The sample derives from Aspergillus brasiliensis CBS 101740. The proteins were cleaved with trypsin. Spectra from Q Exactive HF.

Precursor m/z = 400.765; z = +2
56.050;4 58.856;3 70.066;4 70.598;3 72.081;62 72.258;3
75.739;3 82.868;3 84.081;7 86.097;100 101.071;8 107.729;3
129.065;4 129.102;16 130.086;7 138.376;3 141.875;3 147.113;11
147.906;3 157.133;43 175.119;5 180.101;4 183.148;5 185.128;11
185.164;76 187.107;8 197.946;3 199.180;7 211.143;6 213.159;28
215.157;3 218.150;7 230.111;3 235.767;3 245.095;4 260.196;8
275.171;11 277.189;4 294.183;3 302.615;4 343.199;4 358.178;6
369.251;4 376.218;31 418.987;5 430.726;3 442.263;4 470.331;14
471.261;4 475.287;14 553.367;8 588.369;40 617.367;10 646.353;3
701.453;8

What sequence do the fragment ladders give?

For the precursor at m/z 400.765 in charge state 2+, the neutral mass is 799.515 Da.

y series, C-terminal end first, starting from the mass of water plus a proton (19.018):
y1 147.113: +128.095 = K
y2 218.150: +71.037 = A
y3 275.171: +57.021 = G
y4 376.218: +101.047 = T
y5 475.287: +99.069 = V
y6 588.369: +113.082 = L/I
y7 701.453: +113.084 = L/I
Between the last y ion and the whole peptide (MH+): 99.07 = V

Peptide: VLLVTGAK | calculated mass: 799.517 Da. The ladders do not distinguish L from I.

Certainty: confident
What each peak is: 147.113 (y1), 218.150 (y2), 275.171 (y3), 376.218 (y4), 475.287 (y5), 588.369 (y6), 701.453 (y7), 213.159 (b2), 129.102 (y1-H2O), 130.086 (y1-NH3), 180.101 (y4-NH3++), 185.164 (a2), 101.071 (internal-GA-CO), 129.065 (internal-GA), 230.111 (internal-TGA), 72.081 (Imm-V), 84.081 (Imm-K-NH3), 86.097 (Imm-L/I)